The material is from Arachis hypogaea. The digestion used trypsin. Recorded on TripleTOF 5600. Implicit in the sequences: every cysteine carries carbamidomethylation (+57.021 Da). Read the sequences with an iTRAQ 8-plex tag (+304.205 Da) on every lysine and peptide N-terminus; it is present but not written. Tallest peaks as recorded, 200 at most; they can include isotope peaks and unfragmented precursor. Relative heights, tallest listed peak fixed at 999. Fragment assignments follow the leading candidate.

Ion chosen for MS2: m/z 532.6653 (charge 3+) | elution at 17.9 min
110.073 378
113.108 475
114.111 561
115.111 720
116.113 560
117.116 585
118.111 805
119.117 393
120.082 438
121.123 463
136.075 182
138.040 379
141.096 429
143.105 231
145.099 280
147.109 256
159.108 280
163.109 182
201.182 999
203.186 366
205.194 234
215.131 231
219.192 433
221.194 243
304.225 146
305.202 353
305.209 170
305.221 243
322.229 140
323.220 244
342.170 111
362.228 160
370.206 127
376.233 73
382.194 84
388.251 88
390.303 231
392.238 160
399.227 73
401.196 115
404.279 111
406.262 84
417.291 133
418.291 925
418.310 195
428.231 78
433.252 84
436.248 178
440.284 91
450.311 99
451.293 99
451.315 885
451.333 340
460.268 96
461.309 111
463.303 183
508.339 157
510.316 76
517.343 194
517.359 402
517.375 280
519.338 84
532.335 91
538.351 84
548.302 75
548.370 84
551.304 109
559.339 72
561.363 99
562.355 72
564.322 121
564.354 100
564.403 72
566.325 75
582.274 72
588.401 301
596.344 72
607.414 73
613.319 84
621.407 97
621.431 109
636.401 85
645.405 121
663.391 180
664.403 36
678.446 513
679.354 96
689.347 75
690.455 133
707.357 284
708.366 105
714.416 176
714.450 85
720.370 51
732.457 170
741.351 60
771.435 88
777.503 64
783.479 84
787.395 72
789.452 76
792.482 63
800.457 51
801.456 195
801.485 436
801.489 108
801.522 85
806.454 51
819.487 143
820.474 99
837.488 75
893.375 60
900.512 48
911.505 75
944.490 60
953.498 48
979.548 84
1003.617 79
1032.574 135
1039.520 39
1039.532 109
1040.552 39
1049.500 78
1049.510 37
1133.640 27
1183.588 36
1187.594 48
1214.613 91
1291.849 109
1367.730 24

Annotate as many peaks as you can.
113.108: reporter, 114.111: reporter, 115.111: reporter, 116.113: reporter, 117.116: reporter, 118.111: reporter, 119.117: reporter, 390.303: a1, 418.291: b1, 451.315: y1, 517.359: b2, 564.403: y2, 588.401: b3, 621.431: y3, 678.446: y4, 714.450: b5-H2O, 732.457: b5, 777.503: y5, 801.485: b6-H2O, 819.487: b6

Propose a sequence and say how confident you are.
1. IVAGSSVGGLK, near certain

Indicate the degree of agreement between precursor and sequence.
The theoretical m/z is 532.6695, which gives an error of -7.9 ppm.

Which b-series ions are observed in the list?
b1, b2, b3, b5 and b6.

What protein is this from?
mannitol dehydrogenase (Ahy_Scaffold1g107482, A0A444WW01), residues 297 to 307.